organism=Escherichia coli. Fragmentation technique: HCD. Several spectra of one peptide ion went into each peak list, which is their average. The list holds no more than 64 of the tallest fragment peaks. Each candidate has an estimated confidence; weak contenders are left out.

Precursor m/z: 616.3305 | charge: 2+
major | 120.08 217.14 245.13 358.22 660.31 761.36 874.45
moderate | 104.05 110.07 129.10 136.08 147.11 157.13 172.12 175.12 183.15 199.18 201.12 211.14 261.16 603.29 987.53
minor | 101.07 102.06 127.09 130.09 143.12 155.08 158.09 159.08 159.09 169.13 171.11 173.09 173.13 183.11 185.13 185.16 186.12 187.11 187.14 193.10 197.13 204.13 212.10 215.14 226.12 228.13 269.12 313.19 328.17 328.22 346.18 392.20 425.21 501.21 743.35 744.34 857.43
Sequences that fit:
* MLIITGPNMGGK [confident, 99%]
Molecular formula: C53H94N14O15S2; Calculated monoisotopic mass: 1230.6465 Da; Explained intensity: 66%; Backbone bonds with an ion: 9 of 11
Peak assignments:
104.05	imm M
127.09	internal GP-CO
129.10	y1-H2O+
130.09	y1-NH3+
147.11	y1+
155.08	internal GP
159.08	internal TG
186.12	y2-H2O+
187.11	y2-NH3+
187.14	internal IT-CO
197.13	internal IT-H2O
204.13	y2+
212.10	internal PN
215.14	internal IT
217.14	a2+
245.13	b2+
261.16	y3+
269.12	internal GPN
328.22	internal IIT
358.22	b3+
392.20	y4+
603.29	y6+
660.31	y7+
743.35	y8-H2O+
744.34	y8-NH3+
761.36	y8+
874.45	y9+
987.53	y10+